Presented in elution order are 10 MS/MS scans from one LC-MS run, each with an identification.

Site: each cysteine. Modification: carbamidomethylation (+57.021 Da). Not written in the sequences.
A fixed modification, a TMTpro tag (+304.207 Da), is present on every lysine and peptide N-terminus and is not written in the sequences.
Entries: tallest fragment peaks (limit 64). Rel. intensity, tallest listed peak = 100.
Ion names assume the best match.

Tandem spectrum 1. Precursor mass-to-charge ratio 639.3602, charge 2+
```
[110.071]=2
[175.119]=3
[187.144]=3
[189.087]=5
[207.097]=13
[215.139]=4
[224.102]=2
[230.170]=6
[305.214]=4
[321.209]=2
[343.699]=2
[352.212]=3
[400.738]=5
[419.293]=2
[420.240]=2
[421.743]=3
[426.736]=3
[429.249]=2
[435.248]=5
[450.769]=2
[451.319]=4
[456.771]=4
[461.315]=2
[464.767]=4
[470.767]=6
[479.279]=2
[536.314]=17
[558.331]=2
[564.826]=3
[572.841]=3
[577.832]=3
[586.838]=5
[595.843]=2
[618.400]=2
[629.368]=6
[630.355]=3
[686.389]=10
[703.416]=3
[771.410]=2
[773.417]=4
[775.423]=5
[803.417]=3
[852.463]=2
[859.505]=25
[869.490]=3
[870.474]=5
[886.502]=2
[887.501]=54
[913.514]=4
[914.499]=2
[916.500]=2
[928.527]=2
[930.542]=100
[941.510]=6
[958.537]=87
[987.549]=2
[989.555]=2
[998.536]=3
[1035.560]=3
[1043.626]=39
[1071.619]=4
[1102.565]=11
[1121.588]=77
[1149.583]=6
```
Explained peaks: 207.097 (y2 +TS) | 461.315 (b1 +R) | 703.416 (b5) | 352.212 (b5++) | 400.738 (b6++ +P) | 887.501 (b7 +S) | 958.537 (b8 +A) | 1071.619 (b9 +I) | 536.314 (b9++) | 586.838 (b10++ +T) | 189.087 (y2-H2O) | 558.331 (b3-NH3) | 629.368 (b4-NH3) | 686.389 (b5-NH3) | 343.699 (b5-NH3++) | 869.490 (b7-H2O) | 870.474 (b7-NH3) | 435.248 (b7-H2O++) | 941.510 (b8-NH3) | 470.767 (b8-H2O++) | 577.832 (b10-H2O++) | 859.505 (a7) | 930.542 (a8) | 1043.626 (a9) | 630.355 (precursor-H2O++) | 187.144 (IT-CO internal) | 215.139 (IT internal) | 305.214 (tag ion)
Proposed peptide: RGGAGPSAITS (99%)
Modifications: only the fixed ones
Formula: C47[13C]7H93N15[15N]2O18
Bond coverage: 7 of 10

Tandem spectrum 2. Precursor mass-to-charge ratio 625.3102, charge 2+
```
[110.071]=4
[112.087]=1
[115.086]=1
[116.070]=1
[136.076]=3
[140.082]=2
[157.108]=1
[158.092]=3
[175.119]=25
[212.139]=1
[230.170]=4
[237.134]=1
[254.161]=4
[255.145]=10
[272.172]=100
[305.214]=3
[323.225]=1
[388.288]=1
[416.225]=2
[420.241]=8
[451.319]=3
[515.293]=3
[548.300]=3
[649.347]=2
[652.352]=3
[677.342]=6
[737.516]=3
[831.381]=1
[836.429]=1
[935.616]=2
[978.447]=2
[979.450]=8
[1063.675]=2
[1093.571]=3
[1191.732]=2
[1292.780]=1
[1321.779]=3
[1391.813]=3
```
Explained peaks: 175.119 (y1 +R) | 272.172 (y2 +P) | 420.241 (b1 +D) | 548.300 (b2 +Q) | 677.342 (b3 +E) | 978.447 (b5 +WD) | 157.108 (y1-H2O) | 158.092 (y1-NH3) | 254.161 (y2-H2O) | 255.145 (y2-NH3) | 649.347 (a3) | 112.087 (imm R-NH3) | 305.214 (tag ion)
Proposed peptide: DQEWDPR (98%)
Modifications: only the fixed ones
Formula: C48[13C]7H81N13[15N]2O18
Bond coverage: 5 of 6

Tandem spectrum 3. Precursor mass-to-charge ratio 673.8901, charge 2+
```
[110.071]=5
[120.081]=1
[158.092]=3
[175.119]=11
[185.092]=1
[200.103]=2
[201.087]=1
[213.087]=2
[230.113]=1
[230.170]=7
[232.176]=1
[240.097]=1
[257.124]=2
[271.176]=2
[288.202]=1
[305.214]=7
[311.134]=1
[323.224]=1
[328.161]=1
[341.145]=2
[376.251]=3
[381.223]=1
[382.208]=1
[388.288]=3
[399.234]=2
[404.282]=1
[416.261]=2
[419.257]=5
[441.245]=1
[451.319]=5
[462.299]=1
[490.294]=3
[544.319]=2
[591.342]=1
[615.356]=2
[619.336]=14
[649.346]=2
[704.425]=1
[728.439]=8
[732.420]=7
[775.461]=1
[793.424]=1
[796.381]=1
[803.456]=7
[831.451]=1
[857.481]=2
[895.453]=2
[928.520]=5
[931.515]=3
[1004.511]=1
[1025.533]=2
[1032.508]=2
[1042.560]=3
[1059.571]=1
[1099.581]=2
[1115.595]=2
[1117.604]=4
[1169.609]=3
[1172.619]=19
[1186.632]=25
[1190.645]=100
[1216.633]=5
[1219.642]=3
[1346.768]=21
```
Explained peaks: 175.119 (y1 +R) | 288.202 (y2 +L) | 416.261 (y3 +Q) | 544.319 (y4 +Q) | 615.356 (y5 +A) | 728.439 (y6 +I) | 857.481 (y7 +E) | 928.520 (y8 +A) | 419.257 (b1 +N) | 490.294 (b2 +A) | 619.336 (b3 +E) | 732.420 (b4 +I) | 803.456 (b5 +A) | 931.515 (b6 +Q) | 1059.571 (b7 +Q) | 158.092 (y1-NH3) | 271.176 (y2-NH3) | 399.234 (y3-NH3) | 462.299 (a2) | 591.342 (a3) | 704.425 (a4) | 775.461 (a5) | 1346.768 (precursor) | 328.161 (AQQ internal) | 441.245 (IAQQ internal) | 305.214 (tag ion)
Proposed peptide: NAEIAQQLR (99%)
Modifications: only the fixed ones
Formula: C51[13C]7H100N16[15N]2O18
Bond coverage: 8 of 8

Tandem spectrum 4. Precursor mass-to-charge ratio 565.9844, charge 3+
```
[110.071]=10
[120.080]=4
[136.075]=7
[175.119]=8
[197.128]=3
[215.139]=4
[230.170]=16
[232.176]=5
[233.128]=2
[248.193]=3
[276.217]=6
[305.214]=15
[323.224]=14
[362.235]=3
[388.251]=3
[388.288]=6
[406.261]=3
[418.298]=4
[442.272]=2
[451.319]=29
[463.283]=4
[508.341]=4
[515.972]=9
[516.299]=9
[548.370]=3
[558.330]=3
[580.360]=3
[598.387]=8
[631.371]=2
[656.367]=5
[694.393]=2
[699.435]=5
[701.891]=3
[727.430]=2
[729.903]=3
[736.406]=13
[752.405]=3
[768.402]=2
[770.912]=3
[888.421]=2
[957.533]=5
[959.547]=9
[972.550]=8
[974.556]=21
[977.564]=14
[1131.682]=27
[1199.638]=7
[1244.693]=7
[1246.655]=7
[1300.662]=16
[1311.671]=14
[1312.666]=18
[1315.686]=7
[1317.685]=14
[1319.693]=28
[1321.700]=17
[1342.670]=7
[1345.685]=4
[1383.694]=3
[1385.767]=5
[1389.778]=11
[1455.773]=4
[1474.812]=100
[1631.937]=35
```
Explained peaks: 451.319 (y1 +K) | 598.387 (y2 +F) | 699.435 (y3 +T) | 959.547 (y5 +PY) | 558.330 (y6++ +R) | 1244.693 (y7 +E) | 120.080 (imm F) | 136.075 (imm Y) | 305.214 (tag ion)
Proposed peptide: M(ox)ERPYTFK (90%)
Modifications: oxidation on M1
Formula: C65[13C]14H124N14[15N]4O20S
Bond coverage: 6 of 7

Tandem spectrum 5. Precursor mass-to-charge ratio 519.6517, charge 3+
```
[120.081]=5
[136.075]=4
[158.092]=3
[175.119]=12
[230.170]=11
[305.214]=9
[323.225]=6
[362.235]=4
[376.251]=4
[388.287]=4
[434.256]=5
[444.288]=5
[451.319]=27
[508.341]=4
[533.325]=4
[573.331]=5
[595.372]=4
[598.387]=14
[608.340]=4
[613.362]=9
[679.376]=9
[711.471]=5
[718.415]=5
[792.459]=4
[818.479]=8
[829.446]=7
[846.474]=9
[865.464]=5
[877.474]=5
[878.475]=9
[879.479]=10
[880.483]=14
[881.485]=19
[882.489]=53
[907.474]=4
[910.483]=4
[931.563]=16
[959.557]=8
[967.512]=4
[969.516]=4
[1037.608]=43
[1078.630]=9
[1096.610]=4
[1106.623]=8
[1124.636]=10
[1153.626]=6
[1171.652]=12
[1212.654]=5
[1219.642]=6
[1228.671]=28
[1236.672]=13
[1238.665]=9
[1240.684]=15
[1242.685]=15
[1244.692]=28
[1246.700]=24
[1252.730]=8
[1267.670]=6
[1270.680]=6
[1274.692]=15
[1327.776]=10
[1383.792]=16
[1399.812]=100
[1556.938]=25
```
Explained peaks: 451.319 (y1 +K) | 598.387 (y2 +F) | 711.471 (y3 +L) | 718.415 (b3 +REQ) | 846.474 (b4 +Q) | 959.557 (b5 +L) | 1106.623 (b6 +F) | 573.331 (b2-NH3) | 829.446 (b4-NH3) | 818.479 (a4) | 931.563 (a5) | 1078.630 (a6) | 1556.938 (precursor) | 120.081 (imm F) | 305.214 (tag ion)
Proposed peptide: REQQLFK (90%)
Modifications: only the fixed ones
Formula: C58[13C]14H119N15[15N]4O18
Bond coverage: 4 of 6

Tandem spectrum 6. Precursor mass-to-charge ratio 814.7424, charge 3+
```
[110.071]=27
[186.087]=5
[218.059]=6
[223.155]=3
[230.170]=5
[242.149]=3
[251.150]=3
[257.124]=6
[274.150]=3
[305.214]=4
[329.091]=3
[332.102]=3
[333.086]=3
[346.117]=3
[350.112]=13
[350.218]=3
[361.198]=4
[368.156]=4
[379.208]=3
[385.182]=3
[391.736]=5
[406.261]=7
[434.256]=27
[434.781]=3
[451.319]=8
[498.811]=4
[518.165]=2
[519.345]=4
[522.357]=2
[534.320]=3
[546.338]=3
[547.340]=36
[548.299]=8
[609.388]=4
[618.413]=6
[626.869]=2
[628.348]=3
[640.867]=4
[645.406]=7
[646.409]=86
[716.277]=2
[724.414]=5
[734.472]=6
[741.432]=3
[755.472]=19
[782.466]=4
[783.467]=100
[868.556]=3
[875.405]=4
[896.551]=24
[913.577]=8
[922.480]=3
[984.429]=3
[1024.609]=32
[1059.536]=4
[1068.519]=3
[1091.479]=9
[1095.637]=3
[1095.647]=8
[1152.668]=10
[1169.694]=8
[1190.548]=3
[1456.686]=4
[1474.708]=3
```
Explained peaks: 451.319 (y1 +K) | 522.357 (y2 +A) | 609.388 (y3 +S) | 724.414 (y4 +D) | 434.256 (b1 +E) | 548.299 (b2 +N) | 875.405 (b5 +PDD) | 1091.479 (b7 +SE) | 1190.548 (b8 +V) | 406.261 (a1) | 305.214 (tag ion)
Proposed peptide: ENPDDSEVPSSSGIDSAK (90%)
Modifications: only the fixed ones
Formula: C89[13C]14H166N22[15N]4O41
Bond coverage: 9 of 17

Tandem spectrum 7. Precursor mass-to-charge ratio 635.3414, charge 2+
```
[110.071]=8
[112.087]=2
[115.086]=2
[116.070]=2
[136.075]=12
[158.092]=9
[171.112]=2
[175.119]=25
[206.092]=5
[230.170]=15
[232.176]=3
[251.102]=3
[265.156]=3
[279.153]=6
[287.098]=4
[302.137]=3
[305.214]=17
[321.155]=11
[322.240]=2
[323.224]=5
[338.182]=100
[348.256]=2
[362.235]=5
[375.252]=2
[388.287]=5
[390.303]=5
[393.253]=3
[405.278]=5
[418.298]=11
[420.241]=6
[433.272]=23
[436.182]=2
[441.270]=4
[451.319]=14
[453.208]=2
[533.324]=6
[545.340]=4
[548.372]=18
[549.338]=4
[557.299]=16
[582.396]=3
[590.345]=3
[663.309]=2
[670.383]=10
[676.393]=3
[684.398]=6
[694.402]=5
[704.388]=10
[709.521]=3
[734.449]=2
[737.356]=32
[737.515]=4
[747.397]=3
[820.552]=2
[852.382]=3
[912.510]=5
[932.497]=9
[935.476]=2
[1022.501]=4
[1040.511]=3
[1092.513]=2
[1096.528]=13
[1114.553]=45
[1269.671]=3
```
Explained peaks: 175.119 (y1 +R) | 338.182 (y2 +Y) | 453.208 (y3 +D) | 737.356 (y6 +GNL) | 852.382 (y7 +D) | 418.298 (b1 +I) | 533.324 (b2 +D) | 590.345 (b3 +G) | 704.388 (b4 +N) | 932.497 (b6 +LD) | 158.092 (y1-NH3) | 321.155 (y2-NH3) | 436.182 (y3-NH3) | 663.309 (y5-NH3) | 390.303 (a1) | 676.393 (a4) | 1269.671 (precursor) | 287.098 (DGN internal) | 112.087 (imm R-NH3) | 136.075 (imm Y) | 305.214 (tag ion)
Proposed peptide: IDGNLDYR (99%)
Modifications: only the fixed ones
Formula: C49[13C]7H89N13[15N]2O18
Bond coverage: 7 of 7

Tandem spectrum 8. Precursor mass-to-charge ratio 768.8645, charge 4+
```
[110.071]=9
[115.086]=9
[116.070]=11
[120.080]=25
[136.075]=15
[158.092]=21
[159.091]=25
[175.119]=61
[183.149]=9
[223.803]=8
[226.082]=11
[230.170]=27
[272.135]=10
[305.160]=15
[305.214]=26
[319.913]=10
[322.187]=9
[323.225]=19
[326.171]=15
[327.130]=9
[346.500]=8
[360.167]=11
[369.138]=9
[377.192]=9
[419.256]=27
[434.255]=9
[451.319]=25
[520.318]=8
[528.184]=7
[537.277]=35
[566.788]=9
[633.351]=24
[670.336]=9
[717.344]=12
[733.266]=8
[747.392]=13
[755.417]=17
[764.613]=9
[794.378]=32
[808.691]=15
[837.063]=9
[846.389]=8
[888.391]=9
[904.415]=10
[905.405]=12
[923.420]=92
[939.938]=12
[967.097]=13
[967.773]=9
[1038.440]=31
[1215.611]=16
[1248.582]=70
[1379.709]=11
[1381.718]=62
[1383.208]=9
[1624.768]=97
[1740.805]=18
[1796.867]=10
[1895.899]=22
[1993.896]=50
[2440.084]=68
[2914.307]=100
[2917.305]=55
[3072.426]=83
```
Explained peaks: 175.119 (y1 +R) | 322.187 (y2 +F) | 537.277 (y4 +SQ) | 794.378 (y6 +QE) | 923.420 (y7 +E) | 1038.440 (y8 +D) | 1248.582 (y10 +PL) | 1624.768 (y13 +YGR) | 1895.899 (y15 +RD) | 2440.084 (y19) | 419.256 (b1 +N) | 633.351 (b3 +VD) | 747.392 (b4 +N) | 717.344 (b15+++) | 158.092 (y1-NH3) | 305.160 (y2-NH3) | 905.405 (y7-H2O) | 939.938 (y15-NH3++) | 1993.896 (y16-NH3) | 904.415 (b12-NH3++) | 764.613 (precursor-NH3++++) | 3072.426 (precursor) | 272.135 (DR internal) | 326.171 (PLD internal) | 377.192 (YGR internal) | 120.080 (imm F) | 136.075 (imm Y) | 159.091 (imm W) | 305.214 (tag ion)
Proposed peptide: NVDNEWDRDYGRPLDEQESQFR (99%)
Modifications: only the fixed ones
Formula: C125[13C]7H195N37[15N]2O46
Bond coverage: 12 of 21

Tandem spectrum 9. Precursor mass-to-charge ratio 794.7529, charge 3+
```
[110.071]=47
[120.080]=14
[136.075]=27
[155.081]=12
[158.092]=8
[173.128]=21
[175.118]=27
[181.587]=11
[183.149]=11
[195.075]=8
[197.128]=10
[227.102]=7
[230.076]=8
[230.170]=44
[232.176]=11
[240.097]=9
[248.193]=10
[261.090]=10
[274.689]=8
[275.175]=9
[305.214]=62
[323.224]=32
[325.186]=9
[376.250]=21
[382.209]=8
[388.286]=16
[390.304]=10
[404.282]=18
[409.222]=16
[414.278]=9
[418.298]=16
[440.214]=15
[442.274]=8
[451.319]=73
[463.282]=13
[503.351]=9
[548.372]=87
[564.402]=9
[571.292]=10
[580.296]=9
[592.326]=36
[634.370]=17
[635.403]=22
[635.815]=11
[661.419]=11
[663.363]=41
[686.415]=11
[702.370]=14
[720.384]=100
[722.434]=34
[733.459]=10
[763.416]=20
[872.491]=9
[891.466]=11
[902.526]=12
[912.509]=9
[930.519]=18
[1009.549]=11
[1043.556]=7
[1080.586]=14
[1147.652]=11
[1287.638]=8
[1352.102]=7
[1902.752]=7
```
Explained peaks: 451.319 (y1 +K) | 548.372 (y2 +P) | 274.689 (y2++) | 635.403 (y3 +S) | 722.434 (y4 +S) | 376.250 (b1 +A) | 463.282 (b2 +S) | 592.326 (b3 +E) | 663.363 (b4 +A) | 720.384 (b5 +G) | 930.519 (b7 +PL) | 1287.638 (b11) | 702.370 (b5-H2O) | 912.509 (b7-H2O) | 902.526 (a7) | 325.186 (PLN internal) | 382.209 (GPLN internal) | 440.214 (PLND internal) | 305.214 (tag ion)
Proposed peptide: ASEAGPLNDAGMELSSPK (99%)
Modifications: only the fixed ones
Formula: C89[13C]14H170N22[15N]4O35S
Bond coverage: 11 of 17

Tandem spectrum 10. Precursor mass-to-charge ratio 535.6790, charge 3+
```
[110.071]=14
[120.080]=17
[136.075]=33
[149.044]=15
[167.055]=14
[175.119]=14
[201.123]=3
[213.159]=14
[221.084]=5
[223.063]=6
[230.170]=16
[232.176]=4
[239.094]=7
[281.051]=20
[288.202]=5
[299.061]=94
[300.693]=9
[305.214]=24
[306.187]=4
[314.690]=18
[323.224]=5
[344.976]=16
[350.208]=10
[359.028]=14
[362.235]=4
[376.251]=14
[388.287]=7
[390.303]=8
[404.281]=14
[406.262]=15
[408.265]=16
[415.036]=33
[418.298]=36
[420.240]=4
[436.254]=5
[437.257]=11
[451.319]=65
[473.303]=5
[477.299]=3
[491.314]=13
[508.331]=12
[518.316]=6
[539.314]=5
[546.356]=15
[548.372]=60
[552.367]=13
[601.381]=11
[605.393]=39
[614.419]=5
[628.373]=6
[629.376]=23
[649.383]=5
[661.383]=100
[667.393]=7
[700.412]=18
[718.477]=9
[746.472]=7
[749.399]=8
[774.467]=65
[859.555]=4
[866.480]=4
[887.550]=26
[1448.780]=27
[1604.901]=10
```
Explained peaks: 451.319 (y1 +K) | 548.372 (y2 +P) | 605.393 (y3 +G) | 718.477 (y4 +L) | 418.298 (b1 +L) | 546.356 (b2 +Q) | 661.383 (b3 +D) | 774.467 (b4 +L) | 887.550 (b5 +L) | 390.303 (a1) | 746.472 (a4) | 859.555 (a5) | 305.214 (tag ion)
Proposed peptide: LQDLLLGPK (99%)
Modifications: only the fixed ones
Formula: C62[13C]14H131N13[15N]4O19
Bond coverage: 8 of 8

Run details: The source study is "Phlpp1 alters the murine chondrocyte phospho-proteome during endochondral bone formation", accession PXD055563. The sample originates from Mus musculus. Recorded for this sample: material: chondrocytes; extract: total protein (unenriched); fraction: 09. Enzyme used for proteolysis: trypsin. Instrument: Orbitrap Fusion Lumos.